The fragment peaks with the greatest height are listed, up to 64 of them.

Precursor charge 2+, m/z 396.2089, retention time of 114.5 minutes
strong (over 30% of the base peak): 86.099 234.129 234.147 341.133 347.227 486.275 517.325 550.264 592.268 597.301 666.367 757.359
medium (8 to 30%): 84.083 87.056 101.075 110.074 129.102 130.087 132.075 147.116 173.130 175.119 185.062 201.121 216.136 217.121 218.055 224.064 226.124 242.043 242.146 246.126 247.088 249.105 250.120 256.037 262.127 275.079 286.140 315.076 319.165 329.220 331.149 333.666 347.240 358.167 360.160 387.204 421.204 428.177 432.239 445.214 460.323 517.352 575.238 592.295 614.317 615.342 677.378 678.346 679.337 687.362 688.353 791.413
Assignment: NC[Carbamidomethyl]GIISK [99%]
Chemical formula: C32H58N10O11S
Precursor mass error: +3.2 ppm
Matched intensity: 39%
Bonds covered: 6 of 6
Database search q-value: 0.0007
Order taken from the database: none
Assignments: [(84.083, "Imm-K-17"), (86.099, "Imm-L/I"), (87.056, "a1"), (129.102, "y1-18"), (130.087, "y1-17"), (147.116, "y1"), (216.136, "y2-18"), (217.121, "y2-17"), (234.147, "y2"), (247.088, "a2"), (275.079, "b2"), (315.076, "b3-17"), (329.220, "y3-18"), (331.149, "internal C[Carbamidomethyl]GI"), (347.227, "y3"), (387.204, "prec-18^2+"), (428.177, "b4-17"), (460.323, "y4"), (517.325, "y5"), (677.378, "y6"), (791.413, "prec")]

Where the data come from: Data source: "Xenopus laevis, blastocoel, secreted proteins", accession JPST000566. The sample derives from Xenopus laevis. Protease for the digest: trypsin.